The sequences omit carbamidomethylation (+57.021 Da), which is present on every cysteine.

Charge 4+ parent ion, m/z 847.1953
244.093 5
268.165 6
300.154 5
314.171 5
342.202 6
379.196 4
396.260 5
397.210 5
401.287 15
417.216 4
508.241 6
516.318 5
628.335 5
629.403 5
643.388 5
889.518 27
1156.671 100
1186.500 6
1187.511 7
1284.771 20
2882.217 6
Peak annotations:
401.287: y3 +IIR
516.318: y4 +D
629.403: y5 +L
889.518: y7 +PY
1156.671: y10 +PGL
1284.771: y11 +K
314.171: b3 +EAL
397.210: b4-H2O
1186.500: b10-H2O
244.093: int. GAD
268.165: int. PGL
300.154: int. ADI
342.202: int. DIL
396.260: int. KPGL
1187.511: b10-H2O iso1
Putative peptide: EALTEMREDESEGADILLVKPGLPYLDIIR (confidence 0.60)
Observed mass: 3384.752 Da

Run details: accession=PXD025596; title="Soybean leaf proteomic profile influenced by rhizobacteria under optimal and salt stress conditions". Derived from Glycine max. Proteins were subjected to digestion with trypsin. Run on Q Exactive HF.